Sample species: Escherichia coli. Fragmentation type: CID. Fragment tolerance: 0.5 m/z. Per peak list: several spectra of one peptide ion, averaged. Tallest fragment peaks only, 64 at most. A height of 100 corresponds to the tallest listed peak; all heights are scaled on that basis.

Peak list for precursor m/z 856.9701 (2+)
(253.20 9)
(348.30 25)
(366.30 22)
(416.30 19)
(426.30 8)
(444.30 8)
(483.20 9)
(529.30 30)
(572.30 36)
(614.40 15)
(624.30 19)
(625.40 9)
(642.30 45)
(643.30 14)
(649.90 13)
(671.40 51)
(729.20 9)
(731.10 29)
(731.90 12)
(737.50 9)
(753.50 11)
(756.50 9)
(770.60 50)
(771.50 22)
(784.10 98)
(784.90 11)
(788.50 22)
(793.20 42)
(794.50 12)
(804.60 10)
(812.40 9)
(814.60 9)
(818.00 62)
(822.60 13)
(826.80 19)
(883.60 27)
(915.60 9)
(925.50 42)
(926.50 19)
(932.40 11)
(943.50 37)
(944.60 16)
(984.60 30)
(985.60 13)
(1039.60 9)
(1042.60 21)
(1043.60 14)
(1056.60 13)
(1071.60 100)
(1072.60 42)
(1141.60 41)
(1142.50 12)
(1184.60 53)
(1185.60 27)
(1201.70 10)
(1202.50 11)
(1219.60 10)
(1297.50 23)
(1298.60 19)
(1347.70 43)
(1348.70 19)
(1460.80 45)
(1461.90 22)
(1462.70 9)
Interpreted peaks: y4 = 416.30, y5 = 572.30, y6 = 671.40, y7 = 770.60, y8 = 883.60, y9 = 984.60, y10 = 1071.60, y11 = 1184.60, y12 = 1347.70, y13 = 1460.80, y13²⁺ = 731.10, y14²⁺ = 788.50, b2 = 253.20, b3 = 366.30, b4 = 529.30, b5 = 642.30, b6 = 729.20, b8 = 943.50, b9 = 1042.60, b10 = 1141.60, b14²⁺ = 784.10, b5-H2O = 624.30, b7-H2O = 812.40, b8-H2O = 925.50, a5 = 614.40, b5-H2O+i = 625.40, b5+i = 643.30, y7+i = 771.50, b8-H2O+i = 926.50, b8+i = 944.60, y9+i = 985.60, b9+i = 1043.60, y10+i = 1072.60, b10+i = 1142.50, y11+i = 1185.60, y12+i = 1348.70, y13+i = 1461.90
Leading candidate: HDLYLSTLVVRPGDK - 99%
Elemental formula: C77H125N21O23
Protein: Alpha-2-macroglobulin (yfhM, P76578)